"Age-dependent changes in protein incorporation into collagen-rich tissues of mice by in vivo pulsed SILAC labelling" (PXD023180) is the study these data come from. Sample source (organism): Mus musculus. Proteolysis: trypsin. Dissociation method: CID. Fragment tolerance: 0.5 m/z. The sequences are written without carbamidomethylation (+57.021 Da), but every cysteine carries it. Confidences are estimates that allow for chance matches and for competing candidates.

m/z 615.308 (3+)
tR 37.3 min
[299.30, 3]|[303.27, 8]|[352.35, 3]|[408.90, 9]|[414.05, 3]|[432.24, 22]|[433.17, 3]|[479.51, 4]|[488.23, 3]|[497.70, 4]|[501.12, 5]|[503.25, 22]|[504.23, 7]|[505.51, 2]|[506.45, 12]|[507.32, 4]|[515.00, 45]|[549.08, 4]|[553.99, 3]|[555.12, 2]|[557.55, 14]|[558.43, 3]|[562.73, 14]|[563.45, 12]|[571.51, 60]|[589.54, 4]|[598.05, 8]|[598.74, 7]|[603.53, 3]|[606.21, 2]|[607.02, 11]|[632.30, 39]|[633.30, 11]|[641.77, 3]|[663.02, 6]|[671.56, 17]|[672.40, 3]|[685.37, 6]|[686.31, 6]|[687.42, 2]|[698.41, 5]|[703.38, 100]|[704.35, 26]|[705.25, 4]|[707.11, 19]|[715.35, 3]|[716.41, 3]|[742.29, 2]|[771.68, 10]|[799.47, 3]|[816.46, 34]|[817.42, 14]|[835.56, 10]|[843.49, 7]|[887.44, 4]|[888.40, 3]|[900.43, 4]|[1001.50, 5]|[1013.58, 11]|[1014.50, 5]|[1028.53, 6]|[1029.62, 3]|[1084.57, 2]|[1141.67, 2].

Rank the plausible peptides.
KQCANLQNAIAEAEQR
Confidence in the match: 99%

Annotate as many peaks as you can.
703.38 (y6); 571.51 (b10²⁺); 515.00 (b9²⁺); 632.30 (y5); 816.46 (y7); 704.35 (y6 13C); 503.25 (y4); 432.24 (y3); 707.11 (b13²⁺); 671.56 (b12²⁺); 562.73 (b10-H2O²⁺ or b10-NH3²⁺); 817.42 (y7 13C); 607.02 (b11²⁺); 633.30 (y5 13C); 771.68 (b14²⁺); 835.56 (b15²⁺); 408.90 (y7²⁺); 303.27 (y2); 504.23 (y4 13C); 843.49 (b7); 685.37 (y6-H2O); 1028.53 (b9); 1001.50 (y9); 887.44 (y8); 715.35 (b6); 1029.62 (b9 13C); 433.17 (y3 13C); 488.23 (b4); 799.47 (y7-NH3); 1141.67 (b10)

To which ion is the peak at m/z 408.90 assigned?
Ion: y7²⁺. m/z: 408.90. Corresponds to the last 7 residues (IAEAEQR), charge 2+.

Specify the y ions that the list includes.
y2, y3, y4, y5, y6, y7, y8 and y9.

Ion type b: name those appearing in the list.
b4, b6, b7, b9, b10, b11, b12, b13, b14 and b15.

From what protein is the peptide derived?
Keratin, type II cytoskeletal 5 (Krt5, Q922U2), residues 399 to 414.